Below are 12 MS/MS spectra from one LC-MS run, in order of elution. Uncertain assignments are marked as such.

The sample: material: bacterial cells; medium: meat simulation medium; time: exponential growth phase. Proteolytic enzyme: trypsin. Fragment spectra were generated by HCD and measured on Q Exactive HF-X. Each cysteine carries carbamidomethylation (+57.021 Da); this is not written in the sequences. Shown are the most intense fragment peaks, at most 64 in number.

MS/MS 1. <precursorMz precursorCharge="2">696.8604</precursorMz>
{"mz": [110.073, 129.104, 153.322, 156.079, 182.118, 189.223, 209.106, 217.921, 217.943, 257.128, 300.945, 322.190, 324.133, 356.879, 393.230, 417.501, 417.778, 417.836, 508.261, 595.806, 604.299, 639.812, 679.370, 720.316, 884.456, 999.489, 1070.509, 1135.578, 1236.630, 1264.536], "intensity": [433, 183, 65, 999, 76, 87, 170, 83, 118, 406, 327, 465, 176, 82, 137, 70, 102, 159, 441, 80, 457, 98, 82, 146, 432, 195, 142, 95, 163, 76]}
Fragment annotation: {"156.08": "y1", "257.13": "y2", "884.46": "y8", "999.49": "y9", "1070.51": "y10", "604.30": "y11++", "639.81": "y12++", "322.19": "b3", "393.23": "b4", "508.26": "b5", "1135.58": "b11", "1236.63": "b12", "209.11": "internal AH", "324.13": "internal HAD", "110.07": "imm. H"}
Leading candidate: LAHADPSKSDITH via the M+1 peak - firm
Share of listed intensity explained: 73%
Taxon: Carnobacterium maltaromaticum

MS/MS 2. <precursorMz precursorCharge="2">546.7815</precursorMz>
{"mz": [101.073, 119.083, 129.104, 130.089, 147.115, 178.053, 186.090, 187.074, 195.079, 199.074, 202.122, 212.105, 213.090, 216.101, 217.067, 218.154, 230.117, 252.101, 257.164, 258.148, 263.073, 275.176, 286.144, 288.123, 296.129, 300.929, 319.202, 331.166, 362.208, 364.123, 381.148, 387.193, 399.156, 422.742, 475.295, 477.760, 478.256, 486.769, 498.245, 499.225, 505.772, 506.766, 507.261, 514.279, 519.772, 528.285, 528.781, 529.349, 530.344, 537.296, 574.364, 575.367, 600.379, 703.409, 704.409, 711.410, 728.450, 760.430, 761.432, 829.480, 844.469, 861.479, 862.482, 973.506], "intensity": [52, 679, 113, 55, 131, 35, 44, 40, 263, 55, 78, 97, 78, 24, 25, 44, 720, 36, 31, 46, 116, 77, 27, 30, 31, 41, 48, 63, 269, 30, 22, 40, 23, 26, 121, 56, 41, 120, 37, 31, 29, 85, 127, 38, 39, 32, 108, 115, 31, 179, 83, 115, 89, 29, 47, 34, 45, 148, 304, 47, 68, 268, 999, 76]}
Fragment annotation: {"147.12": "y1", "218.15": "y2", "319.20": "y3", "600.38": "y6", "263.07": "b2", "364.12": "b3", "129.10": "y1-H2O", "130.09": "y1-NH3", "711.41": "y7-NH3", "199.07": "b2-CH4SO", "499.23": "b5-CH4SO", "514.28": "prec-CH4SO++", "101.07": "imm. Q"}
Leading candidate: M(+15.99)DTQAPLTAK via the M+1 peak - good
Share of listed intensity explained: 12%
Taxon: Carnobacterium maltaromaticum

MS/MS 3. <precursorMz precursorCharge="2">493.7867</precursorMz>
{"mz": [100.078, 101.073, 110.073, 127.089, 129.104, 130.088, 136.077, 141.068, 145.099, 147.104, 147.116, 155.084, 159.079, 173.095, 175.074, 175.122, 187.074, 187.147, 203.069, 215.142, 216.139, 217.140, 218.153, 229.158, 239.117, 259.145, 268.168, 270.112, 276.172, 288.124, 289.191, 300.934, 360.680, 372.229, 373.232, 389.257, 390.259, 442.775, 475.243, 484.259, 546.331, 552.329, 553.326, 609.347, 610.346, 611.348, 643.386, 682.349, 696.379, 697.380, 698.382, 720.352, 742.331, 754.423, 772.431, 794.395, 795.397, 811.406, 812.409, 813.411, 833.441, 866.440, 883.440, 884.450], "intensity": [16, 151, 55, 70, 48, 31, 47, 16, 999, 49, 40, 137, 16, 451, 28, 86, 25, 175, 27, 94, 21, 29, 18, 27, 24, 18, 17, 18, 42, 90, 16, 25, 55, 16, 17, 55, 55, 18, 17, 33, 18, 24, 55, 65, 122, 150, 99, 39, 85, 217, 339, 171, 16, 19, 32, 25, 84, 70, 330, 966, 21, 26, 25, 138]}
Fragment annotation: {"147.12": "y1", "218.15": "y2", "289.19": "y3", "546.33": "y6", "643.39": "y7", "772.43": "y8", "215.14": "b2", "698.38": "b7", "129.10": "y1-H2O", "130.09": "y1-NH3", "754.42": "y8-H2O", "187.15": "a2"}
Leading candidate: TLEPGTVAAK - fair

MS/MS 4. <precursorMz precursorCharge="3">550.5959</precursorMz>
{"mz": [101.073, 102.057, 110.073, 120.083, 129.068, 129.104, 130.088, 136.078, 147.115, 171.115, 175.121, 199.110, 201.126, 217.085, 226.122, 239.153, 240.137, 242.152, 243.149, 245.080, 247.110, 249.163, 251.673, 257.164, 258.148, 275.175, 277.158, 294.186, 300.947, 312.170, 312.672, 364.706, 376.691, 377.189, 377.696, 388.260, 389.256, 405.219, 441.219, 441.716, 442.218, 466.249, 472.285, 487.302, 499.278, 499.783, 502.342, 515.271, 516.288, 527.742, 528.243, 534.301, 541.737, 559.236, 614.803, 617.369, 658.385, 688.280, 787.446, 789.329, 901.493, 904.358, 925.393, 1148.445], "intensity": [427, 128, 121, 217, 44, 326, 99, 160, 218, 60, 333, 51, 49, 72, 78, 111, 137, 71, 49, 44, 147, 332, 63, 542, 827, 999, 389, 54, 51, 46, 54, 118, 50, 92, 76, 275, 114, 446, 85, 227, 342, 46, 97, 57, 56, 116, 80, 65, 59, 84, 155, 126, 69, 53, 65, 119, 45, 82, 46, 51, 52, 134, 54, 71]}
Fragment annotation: {"147.12": "y1", "389.26": "y3", "502.34": "y4", "251.67": "y4++", "617.37": "y5", "614.80": "y10++", "559.24": "b4", "688.28": "b5", "789.33": "b6", "904.36": "b7", "129.10": "y1-H2O", "130.09": "y1-NH3", "364.71": "y6-H2O++", "247.11": "a2", "102.06": "imm. E", "110.07": "imm. H", "120.08": "imm. F", "136.08": "imm. Y"}
Leading candidate: E(-18.01)YFHETDEDINKK - tentative; alternatively EYFHETDE(-18.01)DINKK - speculative; alternatively EYFHE(-18.01)TDEDINKK - speculative

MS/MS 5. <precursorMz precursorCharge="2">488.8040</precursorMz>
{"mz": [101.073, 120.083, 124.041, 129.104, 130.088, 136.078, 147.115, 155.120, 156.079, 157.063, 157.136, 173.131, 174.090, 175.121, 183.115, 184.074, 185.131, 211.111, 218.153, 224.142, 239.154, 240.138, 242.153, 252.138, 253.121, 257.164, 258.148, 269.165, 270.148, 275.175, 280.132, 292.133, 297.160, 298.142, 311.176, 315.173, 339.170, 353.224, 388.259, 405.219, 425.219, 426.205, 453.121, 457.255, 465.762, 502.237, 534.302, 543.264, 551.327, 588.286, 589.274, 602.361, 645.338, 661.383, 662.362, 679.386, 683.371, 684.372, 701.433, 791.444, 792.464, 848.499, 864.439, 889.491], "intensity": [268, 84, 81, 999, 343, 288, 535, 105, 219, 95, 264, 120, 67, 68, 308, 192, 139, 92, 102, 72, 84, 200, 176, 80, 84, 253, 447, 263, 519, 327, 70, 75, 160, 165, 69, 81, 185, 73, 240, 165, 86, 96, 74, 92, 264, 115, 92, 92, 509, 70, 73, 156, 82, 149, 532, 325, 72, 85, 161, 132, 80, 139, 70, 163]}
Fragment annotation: {"147.12": "y1", "218.15": "y2", "602.36": "y6", "701.43": "y7", "848.50": "y8", "129.10": "y1-H2O", "130.09": "y1-NH3", "315.17": "b6-NH3++", "120.08": "imm. F"}
Leading candidate: KFVN(+0.98)GVLAK - fair; alternatively EKFIAIGAK - speculative

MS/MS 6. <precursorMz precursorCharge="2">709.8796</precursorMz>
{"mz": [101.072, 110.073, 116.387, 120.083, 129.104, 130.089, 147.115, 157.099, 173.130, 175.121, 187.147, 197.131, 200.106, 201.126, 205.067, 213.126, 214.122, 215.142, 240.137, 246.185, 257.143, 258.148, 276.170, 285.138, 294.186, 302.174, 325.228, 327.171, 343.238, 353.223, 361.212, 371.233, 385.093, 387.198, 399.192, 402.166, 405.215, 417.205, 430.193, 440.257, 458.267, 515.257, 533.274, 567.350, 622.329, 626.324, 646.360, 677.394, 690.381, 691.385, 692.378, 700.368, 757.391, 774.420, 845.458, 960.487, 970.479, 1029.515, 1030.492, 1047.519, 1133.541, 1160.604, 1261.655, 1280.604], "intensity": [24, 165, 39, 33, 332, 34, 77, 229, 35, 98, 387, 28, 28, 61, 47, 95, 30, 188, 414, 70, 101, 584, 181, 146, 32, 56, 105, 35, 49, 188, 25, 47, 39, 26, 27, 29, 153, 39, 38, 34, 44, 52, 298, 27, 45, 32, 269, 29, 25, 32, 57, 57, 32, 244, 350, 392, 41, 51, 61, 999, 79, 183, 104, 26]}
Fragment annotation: {"175.12": "y1", "276.17": "y2", "405.22": "y3", "533.27": "y4", "646.36": "y5", "774.42": "y6", "845.46": "y7", "960.49": "y8", "1047.52": "y9", "1160.60": "y10", "1261.66": "y11", "157.10": "b2", "258.15": "b3", "371.23": "b4", "458.27": "b5", "757.39": "y6-NH3", "1029.52": "y9-H2O", "1030.49": "y9-NH3", "622.33": "y11-H2O++", "240.14": "b3-H2O", "353.22": "b4-H2O", "440.26": "b5-H2O", "626.32": "b7-H2O", "129.10": "a2", "343.24": "a4", "700.37": "prec-H2O++", "173.13": "internal VT-CO", "187.15": "internal TL-CO", "197.13": "internal TL-H2O", "200.11": "internal AQ", "201.13": "internal VT", "215.14": "internal TL", "302.17": "internal TLS", "402.17": "internal SDAQ", "417.21": "internal TLSD", "101.07": "imm. Q"}
Leading candidate: GVTLSDAQIQETR via the M+1 peak - firm
Share of listed intensity explained: 81%
Taxon: Carnobacterium maltaromaticum

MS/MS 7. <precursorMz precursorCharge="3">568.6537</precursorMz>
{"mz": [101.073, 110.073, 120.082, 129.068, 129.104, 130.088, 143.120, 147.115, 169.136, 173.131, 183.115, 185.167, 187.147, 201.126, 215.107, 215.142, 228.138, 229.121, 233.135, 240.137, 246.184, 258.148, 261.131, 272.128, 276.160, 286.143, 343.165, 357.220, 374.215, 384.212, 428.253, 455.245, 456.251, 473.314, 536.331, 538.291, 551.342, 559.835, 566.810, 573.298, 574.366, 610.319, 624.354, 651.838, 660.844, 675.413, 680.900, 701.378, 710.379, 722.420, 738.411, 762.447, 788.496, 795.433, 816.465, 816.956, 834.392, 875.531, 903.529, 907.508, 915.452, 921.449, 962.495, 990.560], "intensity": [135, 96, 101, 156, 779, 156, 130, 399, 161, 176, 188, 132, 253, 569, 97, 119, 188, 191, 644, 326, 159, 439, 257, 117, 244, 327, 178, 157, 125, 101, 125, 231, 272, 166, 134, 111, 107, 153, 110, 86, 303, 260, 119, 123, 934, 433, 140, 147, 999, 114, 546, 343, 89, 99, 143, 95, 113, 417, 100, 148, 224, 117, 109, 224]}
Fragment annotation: {"147.12": "y1", "246.18": "y2", "473.31": "y4", "574.37": "y5", "675.41": "y6", "788.50": "y7", "903.53": "y8", "990.56": "y9", "559.84": "y10++", "624.35": "y11++", "680.90": "y12++", "738.41": "y13++", "129.07": "b2", "228.14": "b3", "343.17": "b4", "456.25": "b5", "915.45": "b9", "129.10": "y1-H2O", "130.09": "y1-NH3", "357.22": "y3-NH3", "101.07": "a2", "428.25": "a5", "272.13": "internal GVD"}
Leading candidate: AGVDIEKSDITTVQVK via the M+1 peak - firm
Share of listed intensity explained: 36%
Taxon: Carnobacterium maltaromaticum

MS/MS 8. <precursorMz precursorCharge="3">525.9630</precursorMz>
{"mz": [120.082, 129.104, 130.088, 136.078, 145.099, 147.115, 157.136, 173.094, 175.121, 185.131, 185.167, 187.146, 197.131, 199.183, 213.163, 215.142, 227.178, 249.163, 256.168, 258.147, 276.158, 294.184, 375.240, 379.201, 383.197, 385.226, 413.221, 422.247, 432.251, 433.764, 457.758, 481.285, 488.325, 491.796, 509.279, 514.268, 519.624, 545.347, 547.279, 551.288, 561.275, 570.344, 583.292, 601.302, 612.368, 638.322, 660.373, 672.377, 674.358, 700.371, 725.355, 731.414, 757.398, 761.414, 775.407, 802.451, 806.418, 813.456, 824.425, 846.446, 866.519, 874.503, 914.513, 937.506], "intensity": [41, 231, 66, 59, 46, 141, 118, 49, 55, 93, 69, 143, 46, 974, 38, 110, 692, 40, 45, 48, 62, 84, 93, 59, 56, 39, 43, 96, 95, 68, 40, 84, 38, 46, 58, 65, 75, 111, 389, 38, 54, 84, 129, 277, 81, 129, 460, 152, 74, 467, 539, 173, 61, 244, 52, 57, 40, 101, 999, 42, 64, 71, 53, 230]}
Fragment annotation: {"175.12": "y1", "375.24": "y3", "488.33": "y4", "545.35": "y5", "660.37": "y6", "731.41": "y7", "802.45": "y8", "757.40": "b7-NH3", "379.20": "b7-NH3++", "136.08": "imm. Y"}
Leading candidate: KYPNGITAAN(+0.98)GLTVR - fair; alternatively KYPN(+0.98)GITAANGLTVR - speculative

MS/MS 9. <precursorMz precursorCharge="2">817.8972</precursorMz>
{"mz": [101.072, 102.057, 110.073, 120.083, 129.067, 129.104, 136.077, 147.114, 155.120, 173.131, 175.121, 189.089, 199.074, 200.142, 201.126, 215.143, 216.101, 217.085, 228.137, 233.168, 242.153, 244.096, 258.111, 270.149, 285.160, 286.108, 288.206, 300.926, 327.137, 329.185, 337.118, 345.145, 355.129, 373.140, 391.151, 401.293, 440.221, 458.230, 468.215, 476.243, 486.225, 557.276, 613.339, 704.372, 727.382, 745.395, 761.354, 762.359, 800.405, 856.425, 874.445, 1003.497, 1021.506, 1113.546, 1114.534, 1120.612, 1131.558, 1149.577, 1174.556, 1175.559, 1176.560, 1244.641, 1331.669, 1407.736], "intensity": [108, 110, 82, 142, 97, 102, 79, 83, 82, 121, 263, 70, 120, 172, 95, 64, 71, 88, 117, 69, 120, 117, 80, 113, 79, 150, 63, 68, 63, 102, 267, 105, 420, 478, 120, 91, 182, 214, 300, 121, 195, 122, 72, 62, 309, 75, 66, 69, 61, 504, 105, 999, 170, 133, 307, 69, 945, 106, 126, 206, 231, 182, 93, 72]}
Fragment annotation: nothing assigned
Leading candidate: unknown

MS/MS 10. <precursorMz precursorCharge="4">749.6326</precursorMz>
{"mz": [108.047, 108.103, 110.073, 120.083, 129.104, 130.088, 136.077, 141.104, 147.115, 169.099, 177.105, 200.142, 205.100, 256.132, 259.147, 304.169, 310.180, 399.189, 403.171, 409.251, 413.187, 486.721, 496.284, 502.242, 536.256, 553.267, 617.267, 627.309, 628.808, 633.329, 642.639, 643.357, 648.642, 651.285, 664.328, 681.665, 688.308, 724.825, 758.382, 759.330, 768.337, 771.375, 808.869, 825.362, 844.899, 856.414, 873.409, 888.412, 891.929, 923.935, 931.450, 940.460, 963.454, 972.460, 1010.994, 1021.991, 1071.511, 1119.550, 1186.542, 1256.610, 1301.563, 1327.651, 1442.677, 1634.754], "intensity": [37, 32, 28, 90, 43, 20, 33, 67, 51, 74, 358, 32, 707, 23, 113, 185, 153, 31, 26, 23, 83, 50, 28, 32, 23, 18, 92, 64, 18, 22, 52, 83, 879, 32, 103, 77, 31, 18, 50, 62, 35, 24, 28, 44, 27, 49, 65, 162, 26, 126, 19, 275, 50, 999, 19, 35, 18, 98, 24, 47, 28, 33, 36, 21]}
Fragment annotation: nothing assigned
Leading candidate: no reliable match

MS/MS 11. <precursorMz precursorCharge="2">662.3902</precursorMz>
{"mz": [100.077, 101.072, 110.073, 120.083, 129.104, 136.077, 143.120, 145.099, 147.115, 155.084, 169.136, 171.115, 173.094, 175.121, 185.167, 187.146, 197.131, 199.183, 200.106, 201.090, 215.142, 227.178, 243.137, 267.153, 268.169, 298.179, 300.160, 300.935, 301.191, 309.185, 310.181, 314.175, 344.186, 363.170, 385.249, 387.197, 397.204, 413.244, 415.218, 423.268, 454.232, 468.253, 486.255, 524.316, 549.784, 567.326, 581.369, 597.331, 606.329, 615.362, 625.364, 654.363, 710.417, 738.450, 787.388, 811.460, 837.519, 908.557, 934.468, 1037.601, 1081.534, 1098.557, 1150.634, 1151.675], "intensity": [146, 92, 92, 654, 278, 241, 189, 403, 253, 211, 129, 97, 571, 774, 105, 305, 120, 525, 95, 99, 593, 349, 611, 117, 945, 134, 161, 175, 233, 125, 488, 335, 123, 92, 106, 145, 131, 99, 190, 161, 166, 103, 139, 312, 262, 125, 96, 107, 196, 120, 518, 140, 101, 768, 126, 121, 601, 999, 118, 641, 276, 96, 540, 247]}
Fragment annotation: {"147.12": "y1", "310.18": "y2", "423.27": "y3", "524.32": "y4", "625.36": "y5", "738.45": "y6", "837.52": "y7", "908.56": "y8", "1037.60": "y9", "173.09": "b2", "129.10": "y1-H2O", "155.08": "b2-H2O", "268.17": "b3-H2O", "468.25": "b5-H2O", "567.33": "b6-H2O", "145.10": "a2", "143.12": "internal AV-CO", "171.12": "internal AV", "187.15": "internal TL-CO", "197.13": "internal TL-H2O", "201.09": "internal EA", "215.14": "internal TL", "243.14": "internal LE", "300.16": "internal EAV", "314.18": "internal LEA", "344.19": "internal TLE", "385.25": "internal AVIT", "413.24": "internal LEAV", "136.08": "imm. Y"}
Leading candidate: ATLEAVITTIYK via the M+1 peak - firm
Share of listed intensity explained: 59%
Taxon: Carnobacterium maltaromaticum

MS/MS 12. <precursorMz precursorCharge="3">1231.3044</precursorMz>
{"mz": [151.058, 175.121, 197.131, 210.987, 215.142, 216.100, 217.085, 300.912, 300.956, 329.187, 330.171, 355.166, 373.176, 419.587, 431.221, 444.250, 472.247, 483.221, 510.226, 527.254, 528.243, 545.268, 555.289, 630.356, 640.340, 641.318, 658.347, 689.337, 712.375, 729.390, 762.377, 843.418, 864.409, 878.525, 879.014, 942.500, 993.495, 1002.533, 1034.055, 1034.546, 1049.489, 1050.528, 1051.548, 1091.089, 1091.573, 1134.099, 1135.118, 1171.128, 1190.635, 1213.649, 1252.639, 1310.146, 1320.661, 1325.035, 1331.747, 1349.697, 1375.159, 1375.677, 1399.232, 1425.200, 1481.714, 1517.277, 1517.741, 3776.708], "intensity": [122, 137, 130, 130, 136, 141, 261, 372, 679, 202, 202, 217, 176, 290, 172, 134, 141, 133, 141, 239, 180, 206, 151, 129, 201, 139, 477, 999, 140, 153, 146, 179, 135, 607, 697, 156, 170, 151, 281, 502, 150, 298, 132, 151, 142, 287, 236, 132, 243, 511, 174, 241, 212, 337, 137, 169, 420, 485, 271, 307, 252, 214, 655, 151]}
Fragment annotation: {"689.34": "y6", "1213.65": "y11", "1050.53": "y20++", "1252.64": "y23++", "1310.15": "y24++", "1375.68": "y25++", "1425.20": "y26++", "1517.74": "y28++", "217.09": "b2", "330.17": "b3", "431.22": "b4", "545.27": "b5", "658.35": "b6", "729.39": "b7", "843.42": "b8", "942.50": "b9", "712.38": "y13-H2O++", "527.25": "b5-H2O", "528.24": "b5-NH3", "640.34": "b6-H2O", "641.32": "b6-NH3", "630.36": "a6", "329.19": "internal ITN"}
Leading candidate: SEITNIANVMN(+0.98)QYIDGLNTGTLDPDKAIPEMNAK - good
Share of listed intensity explained: 41%
Taxon: Carnobacterium maltaromaticum